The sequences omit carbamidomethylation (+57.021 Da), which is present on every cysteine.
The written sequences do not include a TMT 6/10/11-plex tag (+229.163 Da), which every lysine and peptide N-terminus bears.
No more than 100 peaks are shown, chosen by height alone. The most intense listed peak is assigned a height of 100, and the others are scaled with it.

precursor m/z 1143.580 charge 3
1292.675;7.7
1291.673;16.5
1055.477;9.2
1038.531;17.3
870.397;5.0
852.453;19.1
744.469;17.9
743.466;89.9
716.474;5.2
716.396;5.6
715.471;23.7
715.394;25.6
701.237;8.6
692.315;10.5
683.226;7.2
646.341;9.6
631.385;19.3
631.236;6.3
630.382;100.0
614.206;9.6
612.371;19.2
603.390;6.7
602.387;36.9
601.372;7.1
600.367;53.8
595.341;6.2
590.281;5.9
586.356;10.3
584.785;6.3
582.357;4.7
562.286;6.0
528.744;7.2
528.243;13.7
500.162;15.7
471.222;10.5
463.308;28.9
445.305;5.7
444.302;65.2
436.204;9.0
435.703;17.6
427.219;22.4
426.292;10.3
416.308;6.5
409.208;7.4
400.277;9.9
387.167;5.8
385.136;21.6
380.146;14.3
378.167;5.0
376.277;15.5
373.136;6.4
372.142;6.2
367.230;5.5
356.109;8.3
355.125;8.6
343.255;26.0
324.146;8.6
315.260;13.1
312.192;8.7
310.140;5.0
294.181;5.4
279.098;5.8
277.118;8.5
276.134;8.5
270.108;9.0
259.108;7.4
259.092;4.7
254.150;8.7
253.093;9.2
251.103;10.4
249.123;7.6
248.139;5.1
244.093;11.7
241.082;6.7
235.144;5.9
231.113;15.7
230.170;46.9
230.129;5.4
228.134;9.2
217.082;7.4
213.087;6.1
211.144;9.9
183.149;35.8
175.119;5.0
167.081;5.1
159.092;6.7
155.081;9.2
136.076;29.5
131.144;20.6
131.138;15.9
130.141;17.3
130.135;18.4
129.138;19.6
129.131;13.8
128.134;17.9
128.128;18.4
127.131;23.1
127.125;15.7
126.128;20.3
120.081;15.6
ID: HLDCDANLLETVPPDVGSMESLELLYLR
Match confidence: 90%
Mods: only the fixed ones
Calculated monoisotopic mass: 3427.7206 Da
Matched intensity: 25%
From protein: Leucine rich repeat containing 40 (Lrrc40, A0A8I6GL58)
Fragment assignments:
230.170: whole tag
136.076: Imm-Y
127.131: reporter ion
131.144: reporter ion
126.128: reporter ion
129.138: reporter ion
130.135: reporter ion
128.128: reporter ion
128.134: reporter ion
435.703: b5^2+
130.141: reporter ion
131.138: reporter ion
127.125: reporter ion
129.131: reporter ion
528.243: b7^2+
471.222: b6^2+
1055.477: b7
436.204: b5^2+ 13C
528.744: b7^2+ 13C
584.785: b8^2+
595.341: b3
367.230: b1
870.397: b5
175.119: y1

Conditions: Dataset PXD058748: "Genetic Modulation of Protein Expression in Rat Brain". The sample was sourced from Rattus norvegicus. Sample details: material: whole brain. Digestion was done with trypsin. Fragmentation by HCD; spectra measured on Orbitrap Fusion.